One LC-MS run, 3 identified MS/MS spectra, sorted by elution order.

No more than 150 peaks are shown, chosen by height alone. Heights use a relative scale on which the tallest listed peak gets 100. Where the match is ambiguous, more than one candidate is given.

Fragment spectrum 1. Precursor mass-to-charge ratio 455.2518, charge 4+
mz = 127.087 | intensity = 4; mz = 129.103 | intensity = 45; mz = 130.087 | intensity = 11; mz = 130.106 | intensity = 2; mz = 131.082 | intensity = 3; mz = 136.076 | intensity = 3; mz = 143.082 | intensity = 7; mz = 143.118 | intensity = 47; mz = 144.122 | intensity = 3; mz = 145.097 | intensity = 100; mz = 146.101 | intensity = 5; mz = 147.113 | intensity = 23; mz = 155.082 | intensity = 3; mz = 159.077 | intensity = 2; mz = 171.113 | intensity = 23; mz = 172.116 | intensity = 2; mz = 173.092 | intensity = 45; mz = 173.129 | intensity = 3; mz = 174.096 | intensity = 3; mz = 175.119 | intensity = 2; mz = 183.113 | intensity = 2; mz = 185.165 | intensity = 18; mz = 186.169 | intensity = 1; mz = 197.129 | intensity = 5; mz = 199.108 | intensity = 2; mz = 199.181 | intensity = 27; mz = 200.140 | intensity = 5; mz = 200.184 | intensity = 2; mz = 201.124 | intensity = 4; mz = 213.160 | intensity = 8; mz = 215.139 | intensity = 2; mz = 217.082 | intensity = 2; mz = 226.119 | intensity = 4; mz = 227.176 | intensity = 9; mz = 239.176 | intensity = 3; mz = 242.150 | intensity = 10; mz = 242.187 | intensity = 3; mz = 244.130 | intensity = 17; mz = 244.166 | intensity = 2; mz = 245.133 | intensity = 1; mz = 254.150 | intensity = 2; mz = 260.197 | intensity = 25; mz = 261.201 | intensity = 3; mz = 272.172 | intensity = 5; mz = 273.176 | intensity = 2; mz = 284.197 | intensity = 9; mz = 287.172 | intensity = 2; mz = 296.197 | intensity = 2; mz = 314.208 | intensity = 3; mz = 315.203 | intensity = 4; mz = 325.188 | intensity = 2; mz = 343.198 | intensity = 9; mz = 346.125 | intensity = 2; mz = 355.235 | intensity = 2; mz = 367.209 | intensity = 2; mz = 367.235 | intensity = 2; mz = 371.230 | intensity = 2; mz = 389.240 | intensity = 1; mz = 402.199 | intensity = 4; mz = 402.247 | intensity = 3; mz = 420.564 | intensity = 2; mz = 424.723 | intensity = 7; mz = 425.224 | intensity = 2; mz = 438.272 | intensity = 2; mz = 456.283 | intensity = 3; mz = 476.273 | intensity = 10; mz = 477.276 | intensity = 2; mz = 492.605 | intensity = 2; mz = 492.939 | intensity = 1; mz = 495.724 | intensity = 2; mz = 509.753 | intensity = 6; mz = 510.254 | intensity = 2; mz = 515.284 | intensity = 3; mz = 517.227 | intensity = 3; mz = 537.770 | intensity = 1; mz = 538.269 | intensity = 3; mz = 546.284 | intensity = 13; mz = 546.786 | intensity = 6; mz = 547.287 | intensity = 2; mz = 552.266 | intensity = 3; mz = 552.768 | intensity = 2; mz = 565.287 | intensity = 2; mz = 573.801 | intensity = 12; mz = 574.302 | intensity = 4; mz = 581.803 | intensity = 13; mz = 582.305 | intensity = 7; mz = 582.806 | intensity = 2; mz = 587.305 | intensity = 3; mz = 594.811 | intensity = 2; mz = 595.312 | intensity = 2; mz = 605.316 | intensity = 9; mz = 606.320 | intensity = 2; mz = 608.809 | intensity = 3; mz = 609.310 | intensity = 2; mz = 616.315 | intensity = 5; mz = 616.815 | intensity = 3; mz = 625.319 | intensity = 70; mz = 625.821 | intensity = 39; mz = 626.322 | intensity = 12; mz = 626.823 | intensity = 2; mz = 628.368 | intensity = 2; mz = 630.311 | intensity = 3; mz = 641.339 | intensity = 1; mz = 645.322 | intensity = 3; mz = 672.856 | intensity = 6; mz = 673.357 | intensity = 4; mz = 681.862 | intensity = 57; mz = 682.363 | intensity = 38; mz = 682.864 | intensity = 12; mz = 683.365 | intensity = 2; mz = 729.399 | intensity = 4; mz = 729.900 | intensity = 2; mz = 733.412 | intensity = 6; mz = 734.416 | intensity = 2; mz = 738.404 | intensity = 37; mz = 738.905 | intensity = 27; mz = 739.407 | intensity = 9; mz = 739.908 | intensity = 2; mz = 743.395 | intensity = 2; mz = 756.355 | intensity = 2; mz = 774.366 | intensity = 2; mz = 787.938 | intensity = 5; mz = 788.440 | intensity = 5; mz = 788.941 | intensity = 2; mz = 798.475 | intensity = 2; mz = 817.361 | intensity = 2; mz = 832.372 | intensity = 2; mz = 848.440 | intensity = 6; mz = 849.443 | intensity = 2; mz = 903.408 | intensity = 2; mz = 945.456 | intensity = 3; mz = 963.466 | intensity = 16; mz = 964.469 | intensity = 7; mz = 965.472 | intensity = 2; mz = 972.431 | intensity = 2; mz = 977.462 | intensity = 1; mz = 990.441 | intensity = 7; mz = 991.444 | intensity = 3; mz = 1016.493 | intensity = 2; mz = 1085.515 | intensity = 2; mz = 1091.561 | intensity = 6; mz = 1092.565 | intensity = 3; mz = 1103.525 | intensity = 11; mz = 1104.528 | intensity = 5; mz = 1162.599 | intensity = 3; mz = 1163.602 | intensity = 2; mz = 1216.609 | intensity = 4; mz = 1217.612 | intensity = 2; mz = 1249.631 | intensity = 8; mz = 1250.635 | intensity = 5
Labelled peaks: 147.113 is y1; 260.197 is y2; 389.240 is y3; 476.273 is y4; 605.316 is y5; 733.412 is y6; 367.209 is y6++; 848.440 is y7; 424.723 is y7++; 963.466 is y8; 1091.561 is y9; 546.284 is y9++; 1162.599 is y10; 581.803 is y10++; 1249.631 is y11; 625.319 is y11++; 681.862 is y12++; 738.404 is y13++; 492.605 is y13+++; 787.938 is y14++; 173.092 is b2; 244.130 is b3; 343.198 is b4; 129.103 is y1-H2O; 130.087 is y1-NH3; 242.187 is y2-H2O; 371.230 is y3-H2O; 587.305 is y5-H2O; 945.456 is y8-H2O; 537.770 is y9-NH3++; 616.315 is y11-H2O++; 672.856 is y12-H2O++; 729.399 is y13-H2O++; 155.082 is b2-H2O; 226.119 is b3-H2O; 325.188 is b4-H2O; 438.272 is b5-H2O; 145.097 is a2; 315.203 is a4; 131.082 is int SA-CO; 143.082 is int AA; 143.118 is int AV-CO; 159.077 is int SA; 171.113 is int AV; 173.129 is int IS-CO; 183.113 is int IS-H2O; 185.165 is int VI-CO; 199.181 is int II-CO; 200.140 is int AK; 201.124 is int IS; 213.160 is int VI; 217.082 is int ES; 227.176 is int II; 242.150 is int AAV; 284.197 is int AVI; 287.172 is int SAK; 296.197 is int IIS-H2O; 314.208 is int IIS; 346.125 is int ESE; 355.235 is int AAVI; 402.199 is int SAKD; 130.106 is y1-H2O M+1; 144.122 is int AV-CO M+1; 146.101 is a2 M+1; 172.116 is int AV M+1; 174.096 is b2 M+1; 186.169 is int VI-CO M+1; 200.184 is int II-CO M+1; 245.133 is b3 M+1; 261.201 is y2 M+1; 425.224 is y7++ M+1; 477.276 is y4 M+1; 492.939 is y13+++ M+1; 546.786 is y9++ M+1; 547.287 is y9++ M+2; 582.305 is y10++ M+1; 582.806 is y10++ M+2; 606.320 is y5 M+1; 616.815 is y11-H2O++ M+1; 625.821 is y11++ M+1; 626.322 is y11++ M+2; 626.823 is y11++ M+3; 673.357 is y12-H2O++ M+1; 682.363 is y12++ M+1; 682.864 is y12++ M+2; 683.365 is y12++ M+3; 729.900 is y13-H2O++ M+1; 734.416 is y6 M+1; 738.905 is y13++ M+1; 739.407 is y13++ M+2; 739.908 is y13++ M+3; 788.440 is y14++ M+1; 788.941 is y14++ M+2; 849.443 is y7 M+1; 964.469 is y8 M+1; 965.472 is y8 M+2; 1092.565 is y9 M+1; 1163.602 is y10 M+1; 1250.635 is y11 M+1
Hits:
1) TAAVIISAKDDKESEIK | high, 99%
Share of listed intensity explained: 87%; Bonds covered: 15 of 16

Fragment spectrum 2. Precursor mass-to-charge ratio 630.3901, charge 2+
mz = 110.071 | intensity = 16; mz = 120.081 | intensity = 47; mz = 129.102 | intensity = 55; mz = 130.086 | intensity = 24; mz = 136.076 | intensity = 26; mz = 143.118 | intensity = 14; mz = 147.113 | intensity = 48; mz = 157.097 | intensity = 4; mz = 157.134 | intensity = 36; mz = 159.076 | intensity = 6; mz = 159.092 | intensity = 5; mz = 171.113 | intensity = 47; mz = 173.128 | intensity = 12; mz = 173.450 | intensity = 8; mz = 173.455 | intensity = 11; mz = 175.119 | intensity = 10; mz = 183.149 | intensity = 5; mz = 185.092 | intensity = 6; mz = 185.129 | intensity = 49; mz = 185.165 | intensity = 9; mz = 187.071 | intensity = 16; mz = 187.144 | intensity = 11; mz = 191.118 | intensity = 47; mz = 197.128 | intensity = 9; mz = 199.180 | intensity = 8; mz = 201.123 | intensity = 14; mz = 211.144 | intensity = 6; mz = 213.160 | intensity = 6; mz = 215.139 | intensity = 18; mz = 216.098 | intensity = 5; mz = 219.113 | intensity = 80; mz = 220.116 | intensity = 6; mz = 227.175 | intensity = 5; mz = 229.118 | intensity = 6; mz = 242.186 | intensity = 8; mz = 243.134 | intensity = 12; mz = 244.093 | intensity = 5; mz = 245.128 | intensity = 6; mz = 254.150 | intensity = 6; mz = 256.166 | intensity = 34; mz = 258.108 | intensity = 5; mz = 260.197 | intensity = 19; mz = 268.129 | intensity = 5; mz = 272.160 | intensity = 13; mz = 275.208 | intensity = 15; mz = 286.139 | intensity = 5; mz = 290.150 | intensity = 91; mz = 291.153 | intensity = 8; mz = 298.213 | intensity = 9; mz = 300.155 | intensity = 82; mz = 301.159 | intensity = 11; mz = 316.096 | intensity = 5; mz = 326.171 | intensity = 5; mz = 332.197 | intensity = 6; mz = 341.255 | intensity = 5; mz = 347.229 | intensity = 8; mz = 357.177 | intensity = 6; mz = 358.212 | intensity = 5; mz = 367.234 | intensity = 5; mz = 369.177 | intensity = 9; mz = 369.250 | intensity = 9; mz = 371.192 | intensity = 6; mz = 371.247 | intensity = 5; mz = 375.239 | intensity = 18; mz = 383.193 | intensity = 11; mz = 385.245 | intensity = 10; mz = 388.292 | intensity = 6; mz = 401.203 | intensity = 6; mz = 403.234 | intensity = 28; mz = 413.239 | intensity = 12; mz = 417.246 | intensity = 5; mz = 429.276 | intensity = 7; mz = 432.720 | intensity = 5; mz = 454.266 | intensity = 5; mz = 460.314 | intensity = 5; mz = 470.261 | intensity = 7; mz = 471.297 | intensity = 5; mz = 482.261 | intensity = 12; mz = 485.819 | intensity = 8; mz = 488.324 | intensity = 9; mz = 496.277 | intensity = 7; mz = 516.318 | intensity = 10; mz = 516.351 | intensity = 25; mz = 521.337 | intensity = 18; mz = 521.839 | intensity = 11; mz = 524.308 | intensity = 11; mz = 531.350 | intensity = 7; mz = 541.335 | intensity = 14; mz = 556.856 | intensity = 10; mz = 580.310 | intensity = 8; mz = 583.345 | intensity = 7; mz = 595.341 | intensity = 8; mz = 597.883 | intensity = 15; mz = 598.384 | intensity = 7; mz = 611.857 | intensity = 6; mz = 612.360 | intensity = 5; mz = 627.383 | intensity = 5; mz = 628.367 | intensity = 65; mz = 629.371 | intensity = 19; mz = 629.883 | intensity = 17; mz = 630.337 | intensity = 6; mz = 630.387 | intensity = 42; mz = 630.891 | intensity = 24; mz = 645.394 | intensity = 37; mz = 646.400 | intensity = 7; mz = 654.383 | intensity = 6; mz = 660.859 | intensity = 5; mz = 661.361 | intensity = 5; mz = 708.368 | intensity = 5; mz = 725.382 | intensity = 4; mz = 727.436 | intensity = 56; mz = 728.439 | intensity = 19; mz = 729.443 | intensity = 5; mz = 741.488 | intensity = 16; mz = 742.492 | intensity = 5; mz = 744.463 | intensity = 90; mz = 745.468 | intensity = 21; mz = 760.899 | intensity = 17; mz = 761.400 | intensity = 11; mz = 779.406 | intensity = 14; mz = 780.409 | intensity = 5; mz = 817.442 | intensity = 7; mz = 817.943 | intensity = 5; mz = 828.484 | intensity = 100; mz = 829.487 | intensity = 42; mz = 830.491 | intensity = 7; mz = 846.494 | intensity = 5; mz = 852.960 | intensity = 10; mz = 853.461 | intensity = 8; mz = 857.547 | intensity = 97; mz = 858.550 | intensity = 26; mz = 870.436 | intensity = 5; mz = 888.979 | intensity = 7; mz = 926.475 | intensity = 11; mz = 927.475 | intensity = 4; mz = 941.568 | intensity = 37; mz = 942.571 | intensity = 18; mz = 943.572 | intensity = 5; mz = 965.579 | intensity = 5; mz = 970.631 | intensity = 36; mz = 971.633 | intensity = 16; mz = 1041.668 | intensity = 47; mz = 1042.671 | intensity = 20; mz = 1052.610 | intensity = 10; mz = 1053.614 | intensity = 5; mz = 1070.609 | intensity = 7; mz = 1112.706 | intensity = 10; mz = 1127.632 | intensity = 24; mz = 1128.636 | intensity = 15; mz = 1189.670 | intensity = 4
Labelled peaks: 147.113 is y1; 275.208 is y2; 388.292 is y3; 516.351 is y5; 645.394 is y6; 744.463 is y7; 857.547 is y8; 429.276 is y8++; 970.631 is y9; 485.819 is y9++; 1041.668 is y10; 521.337 is y10++; 1112.706 is y11; 556.856 is y11++; 219.113 is b2; 290.150 is b3; 403.234 is b4; 516.318 is b5; 129.102 is y1-H2O; 130.086 is y1-NH3; 627.383 is y6-H2O; 628.367 is y6-NH3; 727.436 is y7-NH3; 191.118 is a2; 375.239 is a4; 488.324 is a5; 630.387 is precursor++; 159.076 is int EG-CO; 185.165 is int LV-CO; 187.071 is int EG; 199.180 is int LL-CO; 201.123 is int VE-CO; 213.160 is int LV; 227.175 is int LL; 229.118 is int VE; 242.186 is int LK; 258.108 is int EGA; 268.129 is int VEG-H2O; 286.139 is int VEG; 298.213 is int ALL; 357.177 is int VEGA; 371.192 is int EGAL; 120.081 is imm(F); 220.116 is b2 M+1; 291.153 is b3 M+1; 521.839 is y10++ M+1; 629.371 is y6-NH3 M+1; 630.891 is precursor++ M+1; 646.400 is y6 M+1; 728.439 is y7-NH3 M+1; 729.443 is y7-NH3 M+2; 745.468 is y7 M+1; 858.550 is y8 M+1; 971.633 is y9 M+1; 1042.671 is y10 M+1
Hits:
1) FAALLVEGALKK | high, 99%
Share of listed intensity explained: 53%; Bonds covered: 10 of 11
Likely interfering peptide: LAALAEMHSSHPIALSIK (3+, m/z 630.35): 185.129 is b2; 256.166 is b3; 260.197 is y2; 347.229 is y3; 369.250 is b4; 460.314 is y4; 531.350 is y5; 741.488 is y7; 965.579 is y9; 1052.610 is y10; 1189.670 is y11

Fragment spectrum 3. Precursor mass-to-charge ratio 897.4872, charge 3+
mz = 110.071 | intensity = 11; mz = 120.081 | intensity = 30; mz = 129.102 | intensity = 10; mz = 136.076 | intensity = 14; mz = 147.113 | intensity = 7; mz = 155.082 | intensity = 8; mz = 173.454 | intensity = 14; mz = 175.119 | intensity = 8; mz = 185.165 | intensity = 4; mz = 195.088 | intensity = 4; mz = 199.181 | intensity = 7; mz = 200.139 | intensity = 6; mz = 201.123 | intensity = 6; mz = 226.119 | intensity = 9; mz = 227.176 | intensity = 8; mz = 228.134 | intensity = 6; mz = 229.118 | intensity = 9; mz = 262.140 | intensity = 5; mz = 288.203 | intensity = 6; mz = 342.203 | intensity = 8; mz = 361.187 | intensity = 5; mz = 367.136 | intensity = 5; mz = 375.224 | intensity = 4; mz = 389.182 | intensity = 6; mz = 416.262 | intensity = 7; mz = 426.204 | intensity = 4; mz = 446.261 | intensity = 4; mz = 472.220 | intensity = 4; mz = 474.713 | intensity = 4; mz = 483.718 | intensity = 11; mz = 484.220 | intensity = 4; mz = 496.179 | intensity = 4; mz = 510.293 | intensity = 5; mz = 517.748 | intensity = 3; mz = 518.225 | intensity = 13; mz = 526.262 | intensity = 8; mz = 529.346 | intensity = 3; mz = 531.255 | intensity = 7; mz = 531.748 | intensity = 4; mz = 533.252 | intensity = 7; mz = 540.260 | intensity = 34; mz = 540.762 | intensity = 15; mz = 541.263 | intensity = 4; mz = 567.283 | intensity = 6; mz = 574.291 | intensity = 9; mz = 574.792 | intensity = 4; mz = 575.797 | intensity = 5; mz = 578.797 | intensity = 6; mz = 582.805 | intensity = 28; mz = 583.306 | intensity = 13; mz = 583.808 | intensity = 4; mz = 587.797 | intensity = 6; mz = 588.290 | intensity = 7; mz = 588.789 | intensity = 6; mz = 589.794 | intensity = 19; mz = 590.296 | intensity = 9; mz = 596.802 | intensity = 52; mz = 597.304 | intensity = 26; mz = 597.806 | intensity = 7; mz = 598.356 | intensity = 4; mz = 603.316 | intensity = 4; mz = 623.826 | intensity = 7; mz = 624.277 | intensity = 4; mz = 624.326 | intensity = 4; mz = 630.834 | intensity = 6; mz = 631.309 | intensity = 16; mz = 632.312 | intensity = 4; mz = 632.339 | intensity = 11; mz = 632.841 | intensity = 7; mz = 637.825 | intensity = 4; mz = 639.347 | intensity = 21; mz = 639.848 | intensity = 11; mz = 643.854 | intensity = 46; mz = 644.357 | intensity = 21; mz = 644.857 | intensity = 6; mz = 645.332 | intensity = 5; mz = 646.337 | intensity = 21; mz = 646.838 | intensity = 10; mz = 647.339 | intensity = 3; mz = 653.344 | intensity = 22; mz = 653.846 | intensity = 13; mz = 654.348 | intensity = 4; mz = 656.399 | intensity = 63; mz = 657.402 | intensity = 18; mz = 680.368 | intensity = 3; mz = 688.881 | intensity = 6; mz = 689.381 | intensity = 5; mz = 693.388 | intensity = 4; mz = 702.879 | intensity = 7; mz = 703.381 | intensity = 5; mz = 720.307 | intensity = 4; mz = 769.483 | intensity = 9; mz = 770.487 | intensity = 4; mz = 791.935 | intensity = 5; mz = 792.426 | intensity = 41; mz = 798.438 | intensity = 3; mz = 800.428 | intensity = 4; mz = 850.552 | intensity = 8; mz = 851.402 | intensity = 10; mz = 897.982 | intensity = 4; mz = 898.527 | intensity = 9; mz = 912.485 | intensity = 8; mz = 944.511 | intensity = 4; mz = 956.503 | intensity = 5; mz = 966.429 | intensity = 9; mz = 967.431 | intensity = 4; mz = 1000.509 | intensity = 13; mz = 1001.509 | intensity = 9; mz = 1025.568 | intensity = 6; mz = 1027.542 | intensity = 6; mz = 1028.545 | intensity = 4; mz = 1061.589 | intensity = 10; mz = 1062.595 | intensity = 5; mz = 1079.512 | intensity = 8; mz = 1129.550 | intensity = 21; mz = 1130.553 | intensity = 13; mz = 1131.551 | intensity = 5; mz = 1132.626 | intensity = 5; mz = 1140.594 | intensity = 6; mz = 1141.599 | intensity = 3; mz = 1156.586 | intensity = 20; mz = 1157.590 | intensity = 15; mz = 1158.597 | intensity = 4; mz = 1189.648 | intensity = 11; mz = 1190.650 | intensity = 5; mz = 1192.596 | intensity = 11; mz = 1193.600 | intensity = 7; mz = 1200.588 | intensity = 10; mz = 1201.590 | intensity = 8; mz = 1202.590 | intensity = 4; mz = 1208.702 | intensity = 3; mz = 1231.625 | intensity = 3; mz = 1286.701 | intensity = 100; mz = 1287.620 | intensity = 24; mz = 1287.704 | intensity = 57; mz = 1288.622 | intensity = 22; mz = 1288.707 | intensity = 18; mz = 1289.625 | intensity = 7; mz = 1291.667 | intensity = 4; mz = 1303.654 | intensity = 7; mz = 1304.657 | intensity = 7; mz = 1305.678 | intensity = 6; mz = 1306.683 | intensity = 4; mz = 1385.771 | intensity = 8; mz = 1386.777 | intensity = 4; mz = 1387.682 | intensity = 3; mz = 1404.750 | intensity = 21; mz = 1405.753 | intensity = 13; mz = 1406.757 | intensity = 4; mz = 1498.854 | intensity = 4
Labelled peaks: 147.113 is y1; 262.140 is y2; 375.224 is y3; 446.261 is y4; 656.399 is y6; 769.483 is y7; 1061.589 is y9; 1132.626 is y10; 1189.648 is y11; 1286.701 is y12; 643.854 is y12++; 1385.771 is y13; 693.388 is y13++; 1498.854 is y14; 195.088 is b2; 367.136 is b4; 496.179 is b5; 624.277 is b6; 851.402 is b8; 426.204 is b8++; 966.429 is b9; 483.718 is b9++; 1079.512 is b10; 540.260 is b10++; 1192.596 is b11; 596.802 is b11++; 1305.678 is b12; 653.344 is b12++; 1404.750 is b13; 702.879 is b13++; 129.102 is y1-H2O; 720.307 is b7-H2O; 474.713 is b9-H2O++; 531.255 is b10-H2O++; 531.748 is b10-NH3++; 587.797 is b11-H2O++; 588.290 is b11-NH3++; 155.082 is int PG; 199.181 is int LI-CO; 200.139 is int NL-CO; 201.123 is int LD-CO; 226.119 is int PGA; 227.176 is int LI; 228.134 is int NL; 229.118 is int LD; 342.203 is int LDL; 389.182 is int PGAY; 510.293 is int PLALD; 518.225 is int PGAYE; 631.309 is int PGAYEI; 110.071 is imm(H); 136.076 is imm(Y); 484.220 is b9++ M+1; 540.762 is b10++ M+1; 541.263 is b10++ M+2; 588.789 is b11-NH3++ M+1; 597.304 is b11++ M+1; 597.806 is b11++ M+2; 632.312 is int PGAYEI M+1; 644.357 is y12++ M+1; 644.857 is y12++ M+2; 653.846 is b12++ M+1; 654.348 is b12++ M+2; 657.402 is y6 M+1; 703.381 is b13++ M+1; 770.487 is y7 M+1; 967.431 is b9 M+1; 1062.595 is y9 M+1; 1190.650 is y11 M+1; 1193.600 is b11 M+1; 1287.704 is y12 M+1; 1288.707 is y12 M+2; 1306.683 is b12 M+1; 1386.777 is y13 M+1; 1405.753 is b13 M+1; 1406.757 is b13 M+2
Hits:
1) HGGDEKNLDLILVPGAYEIPLALDK | high, 99%
Share of listed intensity explained: 59%; Bonds covered: 19 of 24

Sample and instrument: Species in the dataset: Sulfurospirillum multivorans and Sulfurospirillum cavolei NBRC 109482. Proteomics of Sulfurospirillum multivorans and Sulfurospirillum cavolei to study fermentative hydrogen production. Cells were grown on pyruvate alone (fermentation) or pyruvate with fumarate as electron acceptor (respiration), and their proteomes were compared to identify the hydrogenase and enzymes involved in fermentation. Experimental condition: material: cells; extract: crude extract, short SDS gel cleanup. The peptides result from digestion with trypsin. The spectra come from Orbitrap Fusion, and fragmentation was by HCD.